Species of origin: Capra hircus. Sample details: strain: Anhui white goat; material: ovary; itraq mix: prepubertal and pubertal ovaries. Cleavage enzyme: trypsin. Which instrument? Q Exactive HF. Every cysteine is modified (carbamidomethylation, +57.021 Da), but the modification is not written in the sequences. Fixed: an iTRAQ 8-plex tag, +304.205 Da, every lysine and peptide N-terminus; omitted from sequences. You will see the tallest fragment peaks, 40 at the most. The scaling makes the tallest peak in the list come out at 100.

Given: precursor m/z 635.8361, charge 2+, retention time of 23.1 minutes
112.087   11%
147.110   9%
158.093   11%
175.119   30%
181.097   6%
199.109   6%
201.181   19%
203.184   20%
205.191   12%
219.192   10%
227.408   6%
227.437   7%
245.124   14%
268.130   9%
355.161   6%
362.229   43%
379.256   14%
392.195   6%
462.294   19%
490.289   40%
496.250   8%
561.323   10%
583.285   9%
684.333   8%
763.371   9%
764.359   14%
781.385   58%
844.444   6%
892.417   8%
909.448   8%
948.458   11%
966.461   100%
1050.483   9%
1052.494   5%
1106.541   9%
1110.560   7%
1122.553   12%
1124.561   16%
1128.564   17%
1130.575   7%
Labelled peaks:
Imm-R-NH3: 112.087
y1-NH3: 158.093
y1: 175.119
int PT-H2O: 181.097
int PT: 199.109
y2-NH3: 245.124
b1: 362.229
y3-NH3: 392.195
a2: 462.294
b2: 490.289
y4: 496.250
y5: 583.285
y6: 684.333
y7-H2O: 763.371
y7-NH3: 764.359
y7: 781.385
b6-H2O: 844.444
y8-NH3: 892.417
y8: 909.448
Proposed peptide: GQPTSSFSR
Confidence: 99%
Mods: only the fixed ones
Molecular formula: C47[13C]7H87N16[15N]O18
Error: -3.4 ppm
Bond coverage: 6 of 8
Observed mass: 1269.658 Da